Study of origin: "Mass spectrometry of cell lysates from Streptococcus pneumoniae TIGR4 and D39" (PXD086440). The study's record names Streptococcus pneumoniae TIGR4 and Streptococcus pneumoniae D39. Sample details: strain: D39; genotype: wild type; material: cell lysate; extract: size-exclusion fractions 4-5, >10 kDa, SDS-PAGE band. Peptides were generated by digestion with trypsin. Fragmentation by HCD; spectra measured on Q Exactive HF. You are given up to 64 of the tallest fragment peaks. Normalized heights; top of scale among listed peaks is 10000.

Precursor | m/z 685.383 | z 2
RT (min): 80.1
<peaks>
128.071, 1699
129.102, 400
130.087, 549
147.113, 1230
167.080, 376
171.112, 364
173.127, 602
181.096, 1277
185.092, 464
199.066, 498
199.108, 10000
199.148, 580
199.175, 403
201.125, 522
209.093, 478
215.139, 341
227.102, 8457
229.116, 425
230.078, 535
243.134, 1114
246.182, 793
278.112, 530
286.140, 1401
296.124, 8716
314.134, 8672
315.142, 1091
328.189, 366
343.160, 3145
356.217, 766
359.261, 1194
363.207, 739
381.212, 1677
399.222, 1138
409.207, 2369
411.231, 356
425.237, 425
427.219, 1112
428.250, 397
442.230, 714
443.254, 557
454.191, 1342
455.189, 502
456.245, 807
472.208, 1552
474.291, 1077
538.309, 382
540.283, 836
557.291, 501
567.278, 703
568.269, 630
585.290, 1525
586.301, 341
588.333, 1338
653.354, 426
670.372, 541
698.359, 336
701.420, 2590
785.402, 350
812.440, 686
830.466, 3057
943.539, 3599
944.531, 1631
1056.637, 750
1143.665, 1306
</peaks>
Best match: [Delta:H(2)C(2)]-EASILELNDLVK, fairly high
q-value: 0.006 | Species: Streptococcus pneumoniae | Precursor neutral mass: 1368.751 Da
Fragment ions:
mz,ion
147.113,y1
246.182,y2
359.261,y3
474.291,y4
588.333,y5
701.420,y6
830.466,y7
943.539,y8
1056.637,y9
1143.665,y10
227.102,b2
314.134,b3
427.219,b4
129.102,y1-H2O
130.087,y1-NH3
812.440,y7-H2O
209.093,b2-H2O
296.124,b3-H2O
409.207,b4-H2O
128.071,a1
199.108,a2
286.140,a3
399.222,a4
173.127,int. SI-CO
201.125,int. SI
215.139,int. LE-CO
229.116,int. DL
230.078,int. ND
243.134,int. LE
328.189,int. DLV
343.160,int. LND
356.217,int. ILE
442.230,int. NDLV
456.245,int. LNDL